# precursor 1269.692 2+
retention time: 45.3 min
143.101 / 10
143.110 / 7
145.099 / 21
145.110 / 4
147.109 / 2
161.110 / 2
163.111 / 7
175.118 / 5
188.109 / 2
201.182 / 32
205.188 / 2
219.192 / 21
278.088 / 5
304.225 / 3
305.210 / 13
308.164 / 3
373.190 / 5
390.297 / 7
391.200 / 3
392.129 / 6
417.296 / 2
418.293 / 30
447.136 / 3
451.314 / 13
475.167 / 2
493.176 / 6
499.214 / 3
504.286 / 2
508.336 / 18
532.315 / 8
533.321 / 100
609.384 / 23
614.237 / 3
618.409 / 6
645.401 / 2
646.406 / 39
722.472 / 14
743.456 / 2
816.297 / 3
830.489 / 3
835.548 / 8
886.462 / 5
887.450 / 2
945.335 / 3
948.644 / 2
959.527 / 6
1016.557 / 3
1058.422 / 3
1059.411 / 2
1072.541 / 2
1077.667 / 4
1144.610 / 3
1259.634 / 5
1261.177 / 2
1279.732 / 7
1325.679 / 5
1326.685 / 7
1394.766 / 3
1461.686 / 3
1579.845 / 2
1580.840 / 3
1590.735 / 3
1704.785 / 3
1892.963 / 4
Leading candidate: [+304.2054]-IDLPSEGQN[+0.9840]SDEIIITGK[+304.2054], almost certain
Mods: an iTRAQ 8-plex tag on the N-terminus, deamidation on N9 and an iTRAQ 8-plex tag on K18
Calculated mass: 2537.3686 Da
Bond coverage: 16 of 17
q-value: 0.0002
Labelled peaks:
intact tag: 305.21
a1+: 390.30
b1+: 418.29
internal-N[+0.9840]SDE: 447.14
y1+: 451.31
internal-PSEGQ: 499.21
y2+: 508.34
b2+: 533.32
y3+: 609.38
internal-PSEGQN[+0.9840]: 614.24
a3+: 618.41
b3+: 646.41
y4+: 722.47
b4+: 743.46
b5+: 830.49
y5+: 835.55
y6+: 948.64
b6+: 959.53
b7+: 1016.56
y7+: 1077.67
b8+: 1144.61
b9+: 1259.63
parent-NH3++: 1261.18
y9+: 1279.73
y10+: 1394.77
b11+: 1461.69
y12+: 1579.85
y12+ 13C: 1580.84
b12+: 1590.74
y15+: 1892.96

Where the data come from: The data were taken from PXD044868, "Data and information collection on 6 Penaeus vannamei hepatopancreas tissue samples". The sample was taken from Penaeus vannamei. Experimental condition: material: hepatopancreas; treatment: white spot syndrome virus infection; time: 12 h post infection. Peptides were generated by digestion with trypsin. Instrument: Q Exactive HF.